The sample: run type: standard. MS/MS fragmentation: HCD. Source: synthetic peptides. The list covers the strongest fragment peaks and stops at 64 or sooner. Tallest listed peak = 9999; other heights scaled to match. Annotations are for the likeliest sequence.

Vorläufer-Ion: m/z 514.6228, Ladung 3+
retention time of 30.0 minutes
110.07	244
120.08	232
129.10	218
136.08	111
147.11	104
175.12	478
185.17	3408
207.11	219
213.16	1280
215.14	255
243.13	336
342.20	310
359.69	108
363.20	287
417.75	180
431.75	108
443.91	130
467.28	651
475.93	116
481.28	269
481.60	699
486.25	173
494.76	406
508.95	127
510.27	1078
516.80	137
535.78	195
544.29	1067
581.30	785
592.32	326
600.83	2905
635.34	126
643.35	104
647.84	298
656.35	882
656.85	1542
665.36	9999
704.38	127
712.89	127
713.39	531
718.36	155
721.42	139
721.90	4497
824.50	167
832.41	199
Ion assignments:
- y1, 175.12
- y3, 363.20
- y4, 510.27
- y5, 581.30
- y6, 718.36
- y6++, 359.69
- y7, 832.41
- y8++, 494.76
- y9++, 544.29
- y10++, 600.83
- y11++, 665.36
- y11+++, 443.91
- y12++, 721.90
- y12+++, 481.60
- b2, 213.16
- b3, 342.20
- b7, 824.50
- b8++, 481.28
- b9++, 516.80
- y9-NH3++, 535.78
- y10-NH3++, 592.32
- y11-H2O++, 656.35
- y11-NH3++, 656.85
- y12-H2O++, 712.89
- y12-NH3++, 713.39
- a2, 185.17
- precursor-NH3+++, 508.95
- int. LE-CO, 215.14
- int. LE, 243.13
- imm(H), 110.07
- imm(F), 120.08
Assignment: VLELVRNHAFSTR
How sure: firm, 99%
Mods: none | Calculated mass: 1540.8474 Da | Intensity explained: 93% | Bonds covered: 11 of 12 | Neutral mass: 1540.847 Da | Residues the ladder does not order: S11-T12